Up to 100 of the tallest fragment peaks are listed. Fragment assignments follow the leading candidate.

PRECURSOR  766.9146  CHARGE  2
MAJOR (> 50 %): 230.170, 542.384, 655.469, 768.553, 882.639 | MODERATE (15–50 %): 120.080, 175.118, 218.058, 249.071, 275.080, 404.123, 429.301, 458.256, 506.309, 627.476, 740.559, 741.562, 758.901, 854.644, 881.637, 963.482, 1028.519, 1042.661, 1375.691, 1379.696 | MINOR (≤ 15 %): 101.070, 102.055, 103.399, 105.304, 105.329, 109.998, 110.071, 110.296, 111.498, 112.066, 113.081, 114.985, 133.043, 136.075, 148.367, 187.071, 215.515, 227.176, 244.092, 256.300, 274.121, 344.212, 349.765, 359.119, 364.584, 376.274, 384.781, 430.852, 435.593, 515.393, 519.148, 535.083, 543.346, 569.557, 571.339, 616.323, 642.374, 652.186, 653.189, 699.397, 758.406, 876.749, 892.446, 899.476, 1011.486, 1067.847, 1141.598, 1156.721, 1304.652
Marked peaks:
249.071	y2 +DD
652.186	y6
429.301	b2 +K[TMT6plex]A
542.384	b3 +L
655.469	b4 +L
768.553	b5 +L
881.637	b6 +L
627.476	a4
740.559	a5
244.092	int GGE
275.080	int C[Carbamidomethyl]GG
359.119	int GGED
404.123	int C[Carbamidomethyl]GGE
102.055	immonium E
133.043	immonium C(cam)
230.170	whole tag
Candidates:
  K[TMT6plex]ALLLLC[Carbamidomethyl]GGEDD (0.70)
  other (0.30)
Precursor neutral mass: 1531.815 Da

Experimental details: This sample is of Felis catus origin. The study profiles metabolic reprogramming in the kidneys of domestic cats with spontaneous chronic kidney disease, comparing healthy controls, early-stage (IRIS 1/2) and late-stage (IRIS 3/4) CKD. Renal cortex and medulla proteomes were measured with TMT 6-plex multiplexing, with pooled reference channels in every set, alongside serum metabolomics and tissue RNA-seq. Recorded for this sample: material: kidney medulla. The peptides result from digestion with trypsin. Spectrometer: Orbitrap Fusion Lumos.